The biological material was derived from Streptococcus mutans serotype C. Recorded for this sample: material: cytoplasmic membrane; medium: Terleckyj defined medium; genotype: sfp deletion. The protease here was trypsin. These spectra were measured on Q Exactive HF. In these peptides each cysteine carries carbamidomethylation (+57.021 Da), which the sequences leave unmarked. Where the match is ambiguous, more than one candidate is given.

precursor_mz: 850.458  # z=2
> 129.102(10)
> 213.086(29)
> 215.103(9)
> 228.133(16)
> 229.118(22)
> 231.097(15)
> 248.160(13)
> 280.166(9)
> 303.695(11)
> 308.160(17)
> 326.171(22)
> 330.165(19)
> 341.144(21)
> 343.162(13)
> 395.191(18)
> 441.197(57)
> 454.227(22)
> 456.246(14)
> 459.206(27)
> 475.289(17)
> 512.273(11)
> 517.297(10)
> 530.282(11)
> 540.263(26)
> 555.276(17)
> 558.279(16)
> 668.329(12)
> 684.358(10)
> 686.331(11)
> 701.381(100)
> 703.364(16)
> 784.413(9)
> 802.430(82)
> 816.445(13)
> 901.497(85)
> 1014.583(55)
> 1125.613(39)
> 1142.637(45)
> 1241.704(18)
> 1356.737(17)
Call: ETLDVQIVTPENITK 0.99
Formula: C74H126N18O27 | Monoisotopic mass: 1698.9040 Da | Intensity explained: 89% | Backbone bonds with an ion: 10 of 14 | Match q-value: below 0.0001
Peak assignments: 248.160 y2 | 475.289 y4 | 701.381 y6 | 802.430 y7 | 901.497 y8 | 1014.583 y9 | 1142.637 y10 | 1241.704 y11 | 1356.737 y12 | 231.097 b2 | 459.206 b4 | 558.279 b5 | 686.331 b6 | 129.102 y1-H2O | 684.358 y6-NH3 | 784.413 y7-H2O | 1125.613 y10-NH3 | 213.086 b2-H2O | 326.171 b3-H2O | 441.197 b4-H2O | 540.263 b5-H2O | 668.329 b6-H2O | 530.282 a5 | 215.103 internal DV | 228.133 internal VQ | 229.118 internal LD | 330.165 internal TLD | 341.144 internal PEN | 343.162 internal DVQ | 454.227 internal PENI | 456.246 internal LDVQ | 555.276 internal PENIT